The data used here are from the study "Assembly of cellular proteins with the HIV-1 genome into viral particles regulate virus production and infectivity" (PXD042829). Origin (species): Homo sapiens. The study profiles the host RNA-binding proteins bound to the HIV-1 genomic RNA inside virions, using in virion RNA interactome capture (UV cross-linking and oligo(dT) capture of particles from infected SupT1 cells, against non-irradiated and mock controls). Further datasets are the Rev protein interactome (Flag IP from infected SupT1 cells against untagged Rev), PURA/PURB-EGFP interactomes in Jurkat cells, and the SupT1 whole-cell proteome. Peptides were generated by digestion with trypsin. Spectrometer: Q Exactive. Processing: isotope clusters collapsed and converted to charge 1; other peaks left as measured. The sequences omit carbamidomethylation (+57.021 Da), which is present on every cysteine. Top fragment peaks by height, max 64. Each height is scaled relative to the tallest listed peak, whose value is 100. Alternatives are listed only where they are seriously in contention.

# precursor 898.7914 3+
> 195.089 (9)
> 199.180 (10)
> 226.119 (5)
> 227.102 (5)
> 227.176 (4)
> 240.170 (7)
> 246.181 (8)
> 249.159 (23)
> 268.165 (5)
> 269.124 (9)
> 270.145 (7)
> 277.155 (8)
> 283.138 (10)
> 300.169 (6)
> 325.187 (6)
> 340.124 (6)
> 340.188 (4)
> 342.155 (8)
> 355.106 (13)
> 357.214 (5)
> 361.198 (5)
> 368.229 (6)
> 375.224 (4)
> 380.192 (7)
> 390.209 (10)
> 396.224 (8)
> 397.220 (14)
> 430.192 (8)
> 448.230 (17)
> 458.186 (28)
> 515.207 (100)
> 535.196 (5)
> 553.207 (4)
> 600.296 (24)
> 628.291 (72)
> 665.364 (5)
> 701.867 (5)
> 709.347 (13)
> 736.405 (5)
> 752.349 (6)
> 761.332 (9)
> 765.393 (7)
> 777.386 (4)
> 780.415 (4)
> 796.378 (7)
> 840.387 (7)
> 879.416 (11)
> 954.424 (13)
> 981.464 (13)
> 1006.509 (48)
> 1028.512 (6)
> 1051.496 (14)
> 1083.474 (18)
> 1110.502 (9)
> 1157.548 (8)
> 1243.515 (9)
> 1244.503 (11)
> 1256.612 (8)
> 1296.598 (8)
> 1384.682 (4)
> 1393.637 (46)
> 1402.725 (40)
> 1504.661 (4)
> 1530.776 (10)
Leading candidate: (+42.01)-MFHGIPATPGIGAPGNKPELYEEVK
Probability: 90%
Elemental formula: C123H188N30O36S; Theoretical neutral mass: 2693.3523 Da; Mass error: +0.0 ppm; Cleavages seen: 11 of 24; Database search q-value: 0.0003; Protein: Vacuolar protein sorting-associated protein 28 homolog (VPS28, Q9UK41); Taxon: Homo sapiens; Neutral mass: 2693.352 Da; Order not shown by the fragments: M1-H3, P6-A7, T8-G10, G12-A13, P14-K17, P18-E19, L20-E22, V24-K25
Identified fragments: 246.181 y2+; 375.224 y3+; 780.415 y6+; 1006.509 y8+; 1402.725 y12+; 701.867 y12++; 1530.776 y14+; 458.186 b3+; 515.207 b4+; 628.291 b5+; 796.378 b7+; 1051.496 b10+; 357.214 y3-H2O+; 879.416 b8-H2O+; 430.192 a3+; 600.296 a5+; 195.089 internal HG; 226.119 internal GAP; 227.102 internal PE; 249.159 internal LY-CO; 268.165 internal GIP; 269.124 internal PGN; 270.145 internal PAT; 277.155 internal LY; 283.138 internal GAPG; 300.169 internal GNK; 325.187 internal PGIG; 340.188 internal PEL; 342.155 internal FHG; 396.224 internal PGIGA; 397.220 internal PGNK; 761.332 internal PELYEE